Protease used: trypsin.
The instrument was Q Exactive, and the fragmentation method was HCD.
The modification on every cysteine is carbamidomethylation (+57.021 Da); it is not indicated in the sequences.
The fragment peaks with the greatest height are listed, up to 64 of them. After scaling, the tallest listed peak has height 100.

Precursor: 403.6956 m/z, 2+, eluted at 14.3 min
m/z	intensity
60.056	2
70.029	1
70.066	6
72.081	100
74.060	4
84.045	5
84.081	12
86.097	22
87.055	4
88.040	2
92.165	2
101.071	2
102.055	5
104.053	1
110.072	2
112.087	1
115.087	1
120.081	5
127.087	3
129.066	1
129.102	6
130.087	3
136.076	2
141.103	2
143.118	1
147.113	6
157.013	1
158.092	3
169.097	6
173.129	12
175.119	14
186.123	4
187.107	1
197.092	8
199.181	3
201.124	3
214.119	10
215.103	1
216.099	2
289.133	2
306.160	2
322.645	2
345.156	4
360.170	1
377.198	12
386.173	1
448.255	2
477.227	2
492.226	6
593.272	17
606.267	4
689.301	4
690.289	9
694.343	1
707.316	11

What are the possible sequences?
VNTDAMR - very high

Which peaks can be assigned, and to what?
{"72.081": "imm V", "74.060": "imm T", "87.055": "imm N", "88.040": "imm D", "104.053": "imm M", "112.087": "imm R-NH3", "158.092": "y1-NH3", "175.119": "y1", "186.123": "a2", "197.092": "b2-NH3", "214.119": "b2", "216.099": "NT internal", "289.133": "y2-NH3", "306.160": "y2", "345.156": "y6-H2O++", "360.170": "y3-NH3", "377.198": "y3", "492.226": "y4", "593.272": "y5", "689.301": "y6-H2O", "690.289": "y6-NH3", "707.316": "y6"}

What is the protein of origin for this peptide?
Neurofilament heavy polypeptide (Nefh, P19246), residues 304 to 310.

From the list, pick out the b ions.
b2.